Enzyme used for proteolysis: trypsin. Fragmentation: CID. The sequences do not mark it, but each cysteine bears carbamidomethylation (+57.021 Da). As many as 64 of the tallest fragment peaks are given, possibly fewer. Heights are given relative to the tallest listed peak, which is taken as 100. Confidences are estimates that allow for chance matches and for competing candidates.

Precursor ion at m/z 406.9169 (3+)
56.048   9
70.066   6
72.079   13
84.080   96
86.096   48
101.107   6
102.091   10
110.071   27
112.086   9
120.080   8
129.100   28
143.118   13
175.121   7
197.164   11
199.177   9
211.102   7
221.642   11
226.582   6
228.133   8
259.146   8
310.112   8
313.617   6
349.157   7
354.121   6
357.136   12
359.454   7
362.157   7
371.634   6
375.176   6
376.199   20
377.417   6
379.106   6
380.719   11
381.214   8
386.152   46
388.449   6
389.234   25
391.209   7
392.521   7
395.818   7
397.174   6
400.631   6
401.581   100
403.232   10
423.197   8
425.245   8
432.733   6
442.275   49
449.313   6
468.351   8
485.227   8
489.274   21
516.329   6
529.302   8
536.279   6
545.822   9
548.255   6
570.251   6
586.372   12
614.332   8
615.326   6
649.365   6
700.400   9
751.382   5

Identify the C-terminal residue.
Arginine, symbol R.

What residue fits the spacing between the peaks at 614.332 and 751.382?
Taking the difference yields 137.050, in agreement with histidine (H), residue mass 137.059.

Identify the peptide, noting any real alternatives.
KLIIHGDPGIR
Probability correct: 0.99
Next best: none in contention

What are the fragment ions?
175.121 (y1), 442.275 (y4), 221.642 (y4 2+), 614.332 (y6), 751.382 (y7), 376.199 (y7 2+), 432.733 (y8 2+), 489.274 (y9 2+), 545.822 (y10 2+), 468.351 (b4), 389.234 (b7 2+), 425.245 (y4-NH3), 380.719 (b7-NH3 2+), 101.107 (a1), 310.112 (int(HGD)), 423.197 (int(IHGD)), 70.066 (immonium P), 84.080 (immonium K-NH3), 86.096 (immonium L/I), 110.071 (immonium H), 112.086 (immonium R-NH3)

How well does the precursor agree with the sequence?
The calculated m/z equals 406.9154; accordingly, the error equals +3.6 ppm.

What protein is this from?
Uncharacterized protein (HFX_0661, I3R2C5), residues 3 to 13.

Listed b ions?
b4 and b7.